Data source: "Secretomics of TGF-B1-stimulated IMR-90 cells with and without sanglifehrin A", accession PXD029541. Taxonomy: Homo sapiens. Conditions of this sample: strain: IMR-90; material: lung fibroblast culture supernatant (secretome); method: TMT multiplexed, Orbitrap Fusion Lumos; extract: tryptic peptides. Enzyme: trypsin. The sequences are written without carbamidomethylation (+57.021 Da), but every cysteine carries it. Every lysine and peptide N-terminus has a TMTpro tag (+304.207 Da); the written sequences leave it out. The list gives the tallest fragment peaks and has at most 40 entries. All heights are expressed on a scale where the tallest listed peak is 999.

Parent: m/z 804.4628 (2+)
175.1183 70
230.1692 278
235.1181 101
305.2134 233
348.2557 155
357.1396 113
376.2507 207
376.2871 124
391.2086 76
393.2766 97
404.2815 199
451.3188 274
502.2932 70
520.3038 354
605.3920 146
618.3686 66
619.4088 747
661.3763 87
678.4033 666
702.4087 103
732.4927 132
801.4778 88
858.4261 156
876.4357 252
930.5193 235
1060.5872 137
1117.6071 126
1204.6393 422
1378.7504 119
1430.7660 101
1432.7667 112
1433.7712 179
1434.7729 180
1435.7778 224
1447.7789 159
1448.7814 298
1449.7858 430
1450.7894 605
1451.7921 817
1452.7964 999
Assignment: VSGPGVEPHGVLR, secure, 99%
Modifications: only the fixed ones
Share of listed intensity explained: 26%
Protein: Filamin-C (FLNC, Q14315)
Species: Homo sapiens
Peaks accounted for:
175.1183: y1
305.2134: intact tag
376.2871: a1
391.2086: int PHGV
404.2815: b1
661.3763: y6-NH3
678.4033: y6
702.4087: b5
801.4778: b6
930.5193: b7
1060.5872: y10
1117.6071: y11
1204.6393: y12